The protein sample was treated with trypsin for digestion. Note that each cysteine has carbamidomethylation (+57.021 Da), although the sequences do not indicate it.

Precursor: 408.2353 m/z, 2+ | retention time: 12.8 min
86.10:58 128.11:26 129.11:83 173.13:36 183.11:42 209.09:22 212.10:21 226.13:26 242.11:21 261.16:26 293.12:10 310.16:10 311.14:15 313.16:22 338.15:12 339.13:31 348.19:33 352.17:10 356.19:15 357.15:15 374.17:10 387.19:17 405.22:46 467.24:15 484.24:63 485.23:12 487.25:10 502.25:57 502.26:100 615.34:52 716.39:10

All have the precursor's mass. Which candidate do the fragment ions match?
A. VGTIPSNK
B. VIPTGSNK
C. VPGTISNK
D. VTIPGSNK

Answer: D

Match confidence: 99%
Identified fragments:
* 261.16 = y2
* 348.19 = y3
* 502.26 = y5
* 615.34 = y6
* 716.39 = y7
* 485.23 = y5-NH3
* 183.11 = b2-H2O
* 173.13 = a2
* 242.11 = int(PGS)
* 86.10 = imm L/I